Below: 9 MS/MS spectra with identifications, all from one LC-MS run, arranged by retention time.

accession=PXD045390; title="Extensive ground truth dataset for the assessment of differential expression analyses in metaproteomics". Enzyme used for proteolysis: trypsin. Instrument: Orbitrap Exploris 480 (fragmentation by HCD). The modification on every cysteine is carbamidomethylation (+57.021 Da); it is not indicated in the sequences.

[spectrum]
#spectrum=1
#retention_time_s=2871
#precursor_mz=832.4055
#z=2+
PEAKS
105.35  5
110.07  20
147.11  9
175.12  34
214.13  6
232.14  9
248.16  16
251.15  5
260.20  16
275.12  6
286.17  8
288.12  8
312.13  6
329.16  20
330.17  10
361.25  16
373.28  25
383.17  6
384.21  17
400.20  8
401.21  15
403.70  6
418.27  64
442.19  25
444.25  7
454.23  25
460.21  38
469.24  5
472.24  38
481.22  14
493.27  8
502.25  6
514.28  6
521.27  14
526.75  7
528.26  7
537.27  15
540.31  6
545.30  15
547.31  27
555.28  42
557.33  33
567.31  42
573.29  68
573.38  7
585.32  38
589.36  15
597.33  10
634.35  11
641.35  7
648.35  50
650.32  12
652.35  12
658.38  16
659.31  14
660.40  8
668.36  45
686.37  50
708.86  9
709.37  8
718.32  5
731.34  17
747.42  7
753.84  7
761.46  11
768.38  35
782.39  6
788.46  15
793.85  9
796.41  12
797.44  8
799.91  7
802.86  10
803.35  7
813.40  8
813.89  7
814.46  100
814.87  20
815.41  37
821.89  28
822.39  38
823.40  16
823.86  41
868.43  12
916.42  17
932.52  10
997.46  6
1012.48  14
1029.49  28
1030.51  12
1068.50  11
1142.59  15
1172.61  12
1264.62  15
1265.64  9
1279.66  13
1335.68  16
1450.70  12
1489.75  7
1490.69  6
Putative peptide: GRDAPVAESEAYATAR
Assignment confidence: 90%
Modified residues: none
Molecular formula: C69H110N22O26
Monoisotopic mass: 1662.7962 Da
Backbone bonds with an ion: 9 of 15
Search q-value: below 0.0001
Precursor neutral mass: 1662.796 Da
Residues the ladder does not order: G1-R2, P5-V6, S9-E10, A11-A13, T14-A15
What each peak is:
175.12: y1
214.13: b2
312.13: b3-NH3
329.16: b3
330.17: y3-NH3
383.17: b4-NH3
400.20: b4
401.21: y4-NH3
634.35: y6-H2O
650.32: b7-NH3
652.35: y6
659.31: b13 2+
796.41: b8
823.40: prec-H2O 2+
868.43: y8
997.46: y9
1012.48: b10
1068.50: y10
1264.62: y12
1335.68: y13
1450.70: y14

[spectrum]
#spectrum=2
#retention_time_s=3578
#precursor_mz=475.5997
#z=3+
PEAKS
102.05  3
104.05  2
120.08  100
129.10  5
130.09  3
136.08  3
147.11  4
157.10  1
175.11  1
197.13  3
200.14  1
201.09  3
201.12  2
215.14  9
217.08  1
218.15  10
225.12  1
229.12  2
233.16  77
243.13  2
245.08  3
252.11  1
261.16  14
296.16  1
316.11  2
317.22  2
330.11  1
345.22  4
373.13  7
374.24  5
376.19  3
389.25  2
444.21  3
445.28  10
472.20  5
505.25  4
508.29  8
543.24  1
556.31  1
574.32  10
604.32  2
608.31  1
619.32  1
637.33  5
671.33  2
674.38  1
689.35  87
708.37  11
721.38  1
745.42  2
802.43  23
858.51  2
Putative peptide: TTGGHILAEGVITR
Assignment confidence: 90%
Modified residues: none
Molecular formula: C61H105N19O20
Monoisotopic mass: 1423.7783 Da
Backbone bonds with an ion: 4 of 13
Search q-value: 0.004
Precursor neutral mass: 1423.777 Da
Residues the ladder does not order: T1-I6, E9-V11, I12-R14
What each peak is:
102.05: immonium E
175.11: a2
389.25: y3
674.38: y6
745.42: y7
858.51: y8
Likely also present: FLDEAGVAK, 2+, precursor 475.25. Ions: y1 147.11, y2 218.15, b2 261.16, y3 317.22, y4 374.24, b3 376.19, y5 445.28, y6 574.32, y7 689.35, y8 802.43

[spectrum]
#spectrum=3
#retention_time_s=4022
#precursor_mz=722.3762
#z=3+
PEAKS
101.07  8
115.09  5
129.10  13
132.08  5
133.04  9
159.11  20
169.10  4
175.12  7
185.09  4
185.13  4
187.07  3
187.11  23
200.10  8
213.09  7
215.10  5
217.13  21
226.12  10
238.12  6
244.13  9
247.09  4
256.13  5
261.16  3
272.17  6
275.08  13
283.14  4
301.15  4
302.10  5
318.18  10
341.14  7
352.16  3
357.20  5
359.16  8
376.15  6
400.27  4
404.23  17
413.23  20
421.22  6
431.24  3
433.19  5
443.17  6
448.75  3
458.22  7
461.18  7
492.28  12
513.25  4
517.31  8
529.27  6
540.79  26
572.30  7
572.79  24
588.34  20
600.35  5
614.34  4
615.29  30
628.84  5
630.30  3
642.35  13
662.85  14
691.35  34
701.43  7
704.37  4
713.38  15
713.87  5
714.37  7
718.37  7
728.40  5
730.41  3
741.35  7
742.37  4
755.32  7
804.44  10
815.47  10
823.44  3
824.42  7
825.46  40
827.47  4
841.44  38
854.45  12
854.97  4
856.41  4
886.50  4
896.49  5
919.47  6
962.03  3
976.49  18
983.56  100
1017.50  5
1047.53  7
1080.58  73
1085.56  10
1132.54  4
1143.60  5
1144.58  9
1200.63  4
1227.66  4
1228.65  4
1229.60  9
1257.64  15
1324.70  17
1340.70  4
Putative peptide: DKDVALAQPFPSAPQAEKPR
Assignment confidence: 90%
Modified residues: none
Molecular formula: C96H153N27O30
Monoisotopic mass: 2164.1277 Da
Backbone bonds with an ion: 16 of 19
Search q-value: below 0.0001
Precursor neutral mass: 2164.107 Da
Residues the ladder does not order: D1-K2, P11-S12, A16-E17
What each peak is:
101.07: immonium Q
175.12: y1
226.12: b2-H2O
244.13: b2
256.13: b5-H2O 2+
272.17: y2
341.14: b3-H2O
357.20: b7 2+
359.16: b3
400.27: y3
404.23: y7-H2O 2+
413.23: y7 2+
421.22: b8 2+
448.75: y8 2+
458.22: b4
529.27: b5
540.79: y10 2+
600.35: y5
614.34: y11 2+
642.35: b6
662.85: y12 2+
713.38: b7
718.37: y13-NH3 2+
728.40: y6
823.44: b8-H2O
824.42: b8-NH3
825.46: y7
841.44: b8
896.49: y8
1080.58: y10
1085.56: b10
1227.66: y11
1324.70: y12
1340.70: b13
Likely also present: ADDPAGDLPYGAQR, 2+, precursor 723.34. Ions: b2 187.07, b3 302.10, y4 431.24, y6 691.35, b8 755.32, y7 804.44, y8 919.47, y9 976.49, y10 1047.53, y11 1144.58

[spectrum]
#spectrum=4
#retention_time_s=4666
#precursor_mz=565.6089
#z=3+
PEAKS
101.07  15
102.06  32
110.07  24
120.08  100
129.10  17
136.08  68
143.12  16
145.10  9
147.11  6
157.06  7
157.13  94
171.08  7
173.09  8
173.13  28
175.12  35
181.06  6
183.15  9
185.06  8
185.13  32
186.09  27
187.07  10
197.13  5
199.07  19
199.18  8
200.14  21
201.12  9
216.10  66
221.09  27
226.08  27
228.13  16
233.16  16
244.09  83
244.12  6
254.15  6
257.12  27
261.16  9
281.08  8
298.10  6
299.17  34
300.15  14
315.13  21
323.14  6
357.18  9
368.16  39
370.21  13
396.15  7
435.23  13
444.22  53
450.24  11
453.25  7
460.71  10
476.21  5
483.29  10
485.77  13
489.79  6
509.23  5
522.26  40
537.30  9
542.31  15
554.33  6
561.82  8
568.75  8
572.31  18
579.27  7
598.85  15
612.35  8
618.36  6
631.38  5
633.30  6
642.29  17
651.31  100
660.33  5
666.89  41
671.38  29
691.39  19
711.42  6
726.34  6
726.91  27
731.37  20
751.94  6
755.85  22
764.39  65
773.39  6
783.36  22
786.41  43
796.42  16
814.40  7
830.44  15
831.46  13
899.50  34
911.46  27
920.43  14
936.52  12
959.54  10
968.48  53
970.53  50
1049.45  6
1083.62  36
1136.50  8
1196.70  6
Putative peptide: AINLFSEHGFESSTR
Assignment confidence: 99%
Modified residues: none
Molecular formula: C74H111N21O25
Monoisotopic mass: 1693.8060 Da
Backbone bonds with an ion: 11 of 14
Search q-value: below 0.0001
Precursor neutral mass: 1693.805 Da
Residues the ladder does not order: A1-I2, S12-T14
What each peak is:
102.06: immonium E
110.07: immonium H
120.08: immonium F
157.13: a2
175.12: y1
185.13: b2
299.17: b3
450.24: y4
460.71: y8 2+
568.75: y10 2+
579.27: y5
642.29: y11 2+
726.34: y6
755.85: y13 2+
783.36: y7
920.43: y8
1049.45: y9
1136.50: y10
Likely also present: NEAGQILALDVKPGDR, 3+, precursor 565.97. Ions: b2 244.09, b3 315.13, y4 444.22, y5 572.31, y6 671.38, y7 786.41, y8 899.50, y9 970.53, y10 1083.62, y11 1196.70

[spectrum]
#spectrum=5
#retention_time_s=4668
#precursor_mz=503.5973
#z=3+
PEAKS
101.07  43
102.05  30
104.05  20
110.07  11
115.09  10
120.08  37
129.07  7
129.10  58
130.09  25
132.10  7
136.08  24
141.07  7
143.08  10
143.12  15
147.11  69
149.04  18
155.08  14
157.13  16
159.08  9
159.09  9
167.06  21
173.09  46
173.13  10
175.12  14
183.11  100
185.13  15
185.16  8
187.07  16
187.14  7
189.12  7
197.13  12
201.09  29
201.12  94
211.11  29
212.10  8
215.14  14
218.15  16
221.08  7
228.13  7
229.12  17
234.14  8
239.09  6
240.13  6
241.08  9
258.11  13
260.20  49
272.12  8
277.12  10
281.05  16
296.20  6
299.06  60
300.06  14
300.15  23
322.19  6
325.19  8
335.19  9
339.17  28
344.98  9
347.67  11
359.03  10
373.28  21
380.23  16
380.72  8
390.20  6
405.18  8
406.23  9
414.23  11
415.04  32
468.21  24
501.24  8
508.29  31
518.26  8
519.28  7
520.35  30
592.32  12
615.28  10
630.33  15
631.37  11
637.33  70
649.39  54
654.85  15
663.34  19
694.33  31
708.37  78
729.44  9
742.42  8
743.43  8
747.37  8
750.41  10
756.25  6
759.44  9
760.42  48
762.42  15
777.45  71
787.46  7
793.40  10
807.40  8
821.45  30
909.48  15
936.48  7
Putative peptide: AEAAEKFVAWATSK
Assignment confidence: 99%
Modified residues: none
Molecular formula: C69H105N17O21
Monoisotopic mass: 1507.7671 Da
Backbone bonds with an ion: 10 of 13
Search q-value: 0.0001
Precursor neutral mass: 1507.770 Da
Residues the ladder does not order: A1-E2, A4-K6
What each peak is:
102.05: immonium E
120.08: immonium F
129.10: y1-H2O
130.09: y1-NH3
147.11: y1
159.09: y3-H2O 2+
173.09: a2
201.09: b2
234.14: y2
272.12: b3
335.19: y3
406.23: y4
592.32: y5
654.85: y12 2+
663.34: y6
747.37: b7
762.42: y7
909.48: y8
Likely also present: ADLAESVFR, 2+, precursor 504.26. Ions: y1 175.12, b2 187.07, b3 300.15, y2 322.19, y4 508.29, y5 637.33, y6 708.37, y7 821.45, y8 936.48

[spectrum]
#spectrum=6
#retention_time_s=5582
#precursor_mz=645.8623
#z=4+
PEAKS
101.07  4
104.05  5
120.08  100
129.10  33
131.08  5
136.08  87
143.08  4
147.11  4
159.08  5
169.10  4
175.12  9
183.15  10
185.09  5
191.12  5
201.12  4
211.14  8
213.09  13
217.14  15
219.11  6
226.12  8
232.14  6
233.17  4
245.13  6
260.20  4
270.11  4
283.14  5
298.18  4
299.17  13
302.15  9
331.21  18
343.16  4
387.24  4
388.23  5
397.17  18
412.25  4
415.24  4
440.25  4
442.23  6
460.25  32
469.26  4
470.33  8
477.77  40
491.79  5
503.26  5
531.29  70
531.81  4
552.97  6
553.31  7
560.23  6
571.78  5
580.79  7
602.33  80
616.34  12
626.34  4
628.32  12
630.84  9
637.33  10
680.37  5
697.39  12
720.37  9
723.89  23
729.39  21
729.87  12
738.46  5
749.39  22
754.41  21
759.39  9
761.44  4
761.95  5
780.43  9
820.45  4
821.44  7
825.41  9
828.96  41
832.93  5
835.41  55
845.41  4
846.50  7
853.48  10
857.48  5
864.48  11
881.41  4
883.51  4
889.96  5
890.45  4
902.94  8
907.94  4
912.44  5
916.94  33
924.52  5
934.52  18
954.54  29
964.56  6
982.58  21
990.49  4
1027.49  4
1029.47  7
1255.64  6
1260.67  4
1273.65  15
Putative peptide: IGQIVDAGVAPLSVGGDHSISHPILK
Assignment confidence: 99%
Modified residues: none
Molecular formula: C115H190N32O35
Monoisotopic mass: 2579.4071 Da
Backbone bonds with an ion: 14 of 25
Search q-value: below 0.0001
Precursor neutral mass: 2579.420 Da
Residues the ladder does not order: I1-Q3, V5-A7, G16-H22, P23-I24
What each peak is:
101.07: immonium Q
129.10: y1-H2O
147.11: y1
260.20: y2
298.18: internal PLS
299.17: b3
343.16: internal VDAG
412.25: b4
470.33: y4
552.97: y16 3+
553.31: y16 3+ M+1
602.33: y11 2+
630.84: y12 2+
680.37: y13 2+
697.39: b7
723.89: y14 2+
754.41: b8
780.43: y15 2+
820.45: y16-NH3 2+
828.96: y16 2+
853.48: b9
864.48: y17 2+
924.52: b10
1260.67: y12
Likely also present: MLGLKPDKVPQLLDVNR, 3+, precursor 646.04. Ions: y1 175.12, b2 245.13, b3 302.15, y3 388.23, b4 415.24, y4 503.26, y5 616.34, y7 857.48, y8 954.54, b9 982.58

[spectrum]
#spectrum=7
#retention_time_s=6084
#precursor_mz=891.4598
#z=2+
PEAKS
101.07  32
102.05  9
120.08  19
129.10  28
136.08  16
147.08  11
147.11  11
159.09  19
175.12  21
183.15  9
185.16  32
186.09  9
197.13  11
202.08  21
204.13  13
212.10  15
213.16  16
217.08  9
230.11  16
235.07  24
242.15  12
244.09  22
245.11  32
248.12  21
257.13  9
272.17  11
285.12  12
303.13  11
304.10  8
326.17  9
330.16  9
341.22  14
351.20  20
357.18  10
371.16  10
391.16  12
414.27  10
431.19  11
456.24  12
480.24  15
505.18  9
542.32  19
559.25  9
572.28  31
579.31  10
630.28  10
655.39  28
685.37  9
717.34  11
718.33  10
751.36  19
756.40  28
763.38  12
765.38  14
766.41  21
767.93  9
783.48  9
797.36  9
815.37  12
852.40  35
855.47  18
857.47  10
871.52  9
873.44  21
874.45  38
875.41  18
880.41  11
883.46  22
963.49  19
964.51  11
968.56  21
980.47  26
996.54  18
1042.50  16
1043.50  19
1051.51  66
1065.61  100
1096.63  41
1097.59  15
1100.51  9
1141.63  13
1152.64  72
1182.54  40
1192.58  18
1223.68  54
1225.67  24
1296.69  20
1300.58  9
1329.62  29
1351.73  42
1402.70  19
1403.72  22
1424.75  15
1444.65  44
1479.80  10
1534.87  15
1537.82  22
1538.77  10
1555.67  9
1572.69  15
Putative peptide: NSTQQASPIVAISFYR
Assignment confidence: 99%
Modified residues: none
Molecular formula: C79H124N22O25
Monoisotopic mass: 1780.9108 Da
Backbone bonds with an ion: 12 of 15
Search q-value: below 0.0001
Precursor neutral mass: 1780.905 Da
Residues the ladder does not order: N1-S2, S13-Y15
What each peak is:
101.07: immonium Q
120.08: immonium F
136.08: immonium Y
175.12: y1
202.08: b2
285.12: b3-H2O
303.13: b3
431.19: b4
559.25: b5
572.28: y4
630.28: b6
685.37: y5
756.40: y6
855.47: y7
968.56: y8
1065.61: y9
1152.64: y10
1223.68: y11
1351.73: y12
1479.80: y13

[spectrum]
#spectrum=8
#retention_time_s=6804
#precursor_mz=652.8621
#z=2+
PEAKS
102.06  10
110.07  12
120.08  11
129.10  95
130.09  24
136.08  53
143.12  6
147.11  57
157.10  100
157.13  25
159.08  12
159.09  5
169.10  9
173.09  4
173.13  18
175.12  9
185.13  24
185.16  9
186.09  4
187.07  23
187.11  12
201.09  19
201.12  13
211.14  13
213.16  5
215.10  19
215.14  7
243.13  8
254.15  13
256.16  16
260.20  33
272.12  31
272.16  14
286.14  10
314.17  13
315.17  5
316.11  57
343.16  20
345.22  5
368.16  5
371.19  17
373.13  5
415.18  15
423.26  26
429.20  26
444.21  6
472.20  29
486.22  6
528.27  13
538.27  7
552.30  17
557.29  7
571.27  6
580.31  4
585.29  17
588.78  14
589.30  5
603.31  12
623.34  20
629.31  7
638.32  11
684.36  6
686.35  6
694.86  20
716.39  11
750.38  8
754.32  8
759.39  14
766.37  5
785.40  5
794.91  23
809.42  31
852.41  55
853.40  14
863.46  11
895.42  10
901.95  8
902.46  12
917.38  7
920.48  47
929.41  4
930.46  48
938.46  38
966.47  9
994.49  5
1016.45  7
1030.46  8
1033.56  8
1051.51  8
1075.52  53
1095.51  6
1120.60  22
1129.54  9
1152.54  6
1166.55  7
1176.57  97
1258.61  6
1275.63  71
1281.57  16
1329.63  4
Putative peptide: ALSIGFLEEAVR
Assignment confidence: 90%
Modified residues: none
Molecular formula: C59H97N15O18
Monoisotopic mass: 1303.7136 Da
Backbone bonds with an ion: 8 of 11
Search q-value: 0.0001
Precursor neutral mass: 1303.710 Da
Residues the ladder does not order: A1-L2, A10-V11
What each peak is:
102.06: immonium E
120.08: immonium F
157.13: a2
175.12: y1
185.13: b2
254.15: b3-H2O
272.16: b3
345.22: y3
603.31: y5
716.39: y6
863.46: y7
920.48: y8
1033.56: y9
1120.60: y10
Likely also present: VGVDAEIVTHEWAEYLK, 3+, precursor 653.67. Ions: y1 147.11, b2 157.10, b3 256.16, y2 260.20, b4 371.19, y3 423.26, y4 552.30, b6 571.27, y5 623.34, y6 809.42, y7 938.46, y8 1075.52, y9 1176.57, y10 1275.63

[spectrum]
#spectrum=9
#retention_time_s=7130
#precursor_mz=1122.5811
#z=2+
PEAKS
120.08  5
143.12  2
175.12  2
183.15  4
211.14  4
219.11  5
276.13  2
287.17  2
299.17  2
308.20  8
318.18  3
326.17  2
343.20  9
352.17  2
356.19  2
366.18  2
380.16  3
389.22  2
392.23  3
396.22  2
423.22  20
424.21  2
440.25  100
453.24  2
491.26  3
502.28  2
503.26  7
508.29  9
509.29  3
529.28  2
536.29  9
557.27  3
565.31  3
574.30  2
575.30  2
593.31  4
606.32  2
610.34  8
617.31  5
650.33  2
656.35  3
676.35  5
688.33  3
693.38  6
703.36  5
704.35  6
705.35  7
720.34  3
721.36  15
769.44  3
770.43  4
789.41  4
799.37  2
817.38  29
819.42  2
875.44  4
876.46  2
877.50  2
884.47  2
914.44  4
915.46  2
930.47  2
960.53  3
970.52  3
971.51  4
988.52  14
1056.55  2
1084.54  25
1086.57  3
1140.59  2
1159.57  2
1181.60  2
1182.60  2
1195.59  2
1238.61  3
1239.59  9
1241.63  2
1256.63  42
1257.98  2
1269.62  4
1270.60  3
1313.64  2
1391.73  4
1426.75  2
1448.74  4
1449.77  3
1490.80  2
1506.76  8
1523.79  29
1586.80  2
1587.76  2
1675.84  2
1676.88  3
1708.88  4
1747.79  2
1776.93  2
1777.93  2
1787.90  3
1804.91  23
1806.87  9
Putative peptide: AFFGLGQPGLPPGHIDAEPPIN
Assignment confidence: 99%
Modified residues: none
Molecular formula: C105H154N26O29
Monoisotopic mass: 2243.1375 Da
Backbone bonds with an ion: 13 of 21
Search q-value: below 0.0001
Precursor neutral mass: 2243.148 Da
Residues the ladder does not order: A1-F2, G4-L5, P12-A17, P20-I21
What each peak is:
120.08: immonium F
183.15: internal LP-CO
211.14: internal LP
219.11: b2
299.17: internal LGQ
308.20: internal LPP
318.18: internal FGL
326.17: y3-NH3
343.20: y3
352.17: internal FFG
356.19: internal GLGQ
366.18: b3
396.22: internal LGQP
423.22: y4-NH3
440.25: y4
502.28: internal PPGHI
508.29: a5
536.29: b5
565.31: a6
575.30: b6-H2O
593.31: b6
617.31: internal PPGHID
676.35: y13-H2O 2+
693.38: a7
703.36: b7-H2O
704.35: b7-NH3
705.35: y14-NH3 2+
721.36: b7
875.44: b9
960.53: a10
970.52: b10-H2O
971.51: b10-NH3
988.52: b10
1056.55: b21 2+
1159.57: y11
1238.61: y12-H2O
1239.59: y12-NH3
1256.63: y12
1426.75: y14
1506.76: y15-NH3
1523.79: y15
1586.80: b16-H2O
1675.84: b17
1708.88: y17
1787.90: b18-NH3
1804.91: b18